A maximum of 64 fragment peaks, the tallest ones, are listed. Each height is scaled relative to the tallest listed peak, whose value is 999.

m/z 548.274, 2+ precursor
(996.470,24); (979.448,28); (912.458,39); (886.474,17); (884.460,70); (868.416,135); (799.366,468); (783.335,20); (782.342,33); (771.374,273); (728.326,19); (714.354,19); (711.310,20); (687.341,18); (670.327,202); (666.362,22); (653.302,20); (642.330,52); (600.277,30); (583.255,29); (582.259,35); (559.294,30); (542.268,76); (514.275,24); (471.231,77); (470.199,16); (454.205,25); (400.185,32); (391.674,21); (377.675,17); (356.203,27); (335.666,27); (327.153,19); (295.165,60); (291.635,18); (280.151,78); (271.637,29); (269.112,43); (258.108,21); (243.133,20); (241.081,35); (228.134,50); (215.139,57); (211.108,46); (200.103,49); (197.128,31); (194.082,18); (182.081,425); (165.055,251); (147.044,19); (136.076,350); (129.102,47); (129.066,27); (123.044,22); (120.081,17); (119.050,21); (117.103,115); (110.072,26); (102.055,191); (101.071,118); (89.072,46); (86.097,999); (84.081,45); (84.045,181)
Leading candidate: VQSDRQLSY (confident)
Modified residues: none
Calculated mass: 1094.5356 Da
Explained intensity: 45%
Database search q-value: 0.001
Protein match: 3'-5' exoribonuclease HELZ2 (HELZ2, Q9BYK8)
Species: Homo sapiens
Matched peaks: 84.05 (immonium Q-NH3), 86.10 (immonium L/I), 101.07 (immonium Q), 136.08 (immonium Y), 182.08 (y1), 211.11 (b2-NH3), 228.13 (b2), 269.11 (y2), 666.36 (y5), 714.35 (b6), 868.42 (y7), 979.45 (y8-NH3), 996.47 (y8)

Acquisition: Taxonomy: Homo sapiens. Tissue pulverised and lysed; HLA class I complexes immunopurified with W6/32 antibody on Protein G; peptides eluted in 10% acetic acid; offline RP-HPLC into 11 pooled fractions; nano LC-MS/MS on Q Exactive, label-free. Experimental condition: material: kidney tumour tissue; clinical group: renal cell carcinoma; extract: HLA class I immunopeptides (W6/32 immunoprecipitation); fraction: 11. No protease digestion was performed before the peptides were measured. The instrument was Q Exactive HF.